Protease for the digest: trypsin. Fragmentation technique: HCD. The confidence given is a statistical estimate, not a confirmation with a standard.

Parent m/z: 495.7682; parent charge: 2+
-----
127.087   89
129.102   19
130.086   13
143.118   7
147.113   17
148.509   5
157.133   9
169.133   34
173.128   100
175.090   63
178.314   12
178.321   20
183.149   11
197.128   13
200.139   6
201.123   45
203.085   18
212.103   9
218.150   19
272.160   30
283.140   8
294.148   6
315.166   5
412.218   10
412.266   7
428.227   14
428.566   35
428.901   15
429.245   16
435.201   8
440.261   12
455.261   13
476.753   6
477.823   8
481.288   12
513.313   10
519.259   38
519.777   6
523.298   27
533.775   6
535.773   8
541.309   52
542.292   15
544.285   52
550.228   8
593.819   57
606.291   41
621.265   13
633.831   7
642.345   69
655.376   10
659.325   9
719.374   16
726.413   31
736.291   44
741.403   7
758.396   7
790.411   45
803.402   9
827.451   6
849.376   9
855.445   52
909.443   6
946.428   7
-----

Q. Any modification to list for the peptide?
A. Yes, oxidation on M8.

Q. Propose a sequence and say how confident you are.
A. SIAISPQM[Oxidation]K
Conf.: confident, 99%

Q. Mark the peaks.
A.
129.10: y1-18
130.09: y1-17
147.11: y1
173.13: a2
201.12: b2
272.16: b3
294.15: y2
455.26: y4-64
519.26: y4
542.29: y5-64
606.29: y5
655.38: y6-64
719.37: y6
726.41: y7-64
790.41: y7

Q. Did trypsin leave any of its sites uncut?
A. Zero missed sites.

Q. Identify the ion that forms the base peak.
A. Peak at m/z 173.128, assigned a2: the first 2 residues (SI), charge 1+, minus CO.

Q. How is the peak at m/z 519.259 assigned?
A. m/z 519.259 is due to y4, that is, the last 4 residues (PQMK), charge 1+.